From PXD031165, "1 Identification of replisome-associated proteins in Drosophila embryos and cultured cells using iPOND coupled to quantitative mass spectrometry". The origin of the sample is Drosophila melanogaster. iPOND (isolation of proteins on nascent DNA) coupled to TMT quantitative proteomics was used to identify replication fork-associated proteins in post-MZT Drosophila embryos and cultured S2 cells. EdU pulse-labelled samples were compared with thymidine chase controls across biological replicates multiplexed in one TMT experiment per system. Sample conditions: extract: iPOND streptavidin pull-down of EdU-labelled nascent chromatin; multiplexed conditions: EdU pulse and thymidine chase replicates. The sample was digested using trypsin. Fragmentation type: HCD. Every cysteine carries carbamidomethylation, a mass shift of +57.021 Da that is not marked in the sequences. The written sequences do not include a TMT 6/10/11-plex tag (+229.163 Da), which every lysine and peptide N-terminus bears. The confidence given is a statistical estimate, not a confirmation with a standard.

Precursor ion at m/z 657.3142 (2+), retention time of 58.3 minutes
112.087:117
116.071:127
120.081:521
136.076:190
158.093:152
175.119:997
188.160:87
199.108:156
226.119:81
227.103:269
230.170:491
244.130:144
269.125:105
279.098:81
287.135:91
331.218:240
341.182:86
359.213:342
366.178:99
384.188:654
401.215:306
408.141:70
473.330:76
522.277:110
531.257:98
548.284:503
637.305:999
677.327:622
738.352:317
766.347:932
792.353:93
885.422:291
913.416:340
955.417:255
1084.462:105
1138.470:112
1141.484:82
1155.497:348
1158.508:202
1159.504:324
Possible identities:
1. EYDEFPER - 0.99
Modified residues: only the fixed ones
Molecular formula: C56[13C]4H85N12[15N]O20
Theoretical neutral mass: 1312.6138 Da
Share of listed intensity explained: 82%
Cleavages seen: 6 of 7
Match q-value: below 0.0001
Neutral mass: 1312.614 Da
Peak identities: 637.305 -> b3, 175.119 -> y1, 766.347 -> b4, 384.188 -> y3-NH3, 677.327 -> y5, 120.081 -> Imm-F, 548.284 -> y4, 230.170 -> tag ion, 359.213 -> b1, 913.416 -> b5, 738.352 -> a4, 401.215 -> y3, 885.422 -> a5, 227.103 -> PE internal, 955.417 -> y7, 331.218 -> a1, 136.076 -> Imm-Y, 199.108 -> PE-CO internal, 158.093 -> y1-NH3, 112.087 -> Imm-R-NH3, 522.277 -> b2, 531.257 -> y4-NH3, 792.353 -> y6, 287.135 -> y2-NH3, 279.098 -> YD internal, 408.141 -> YDE internal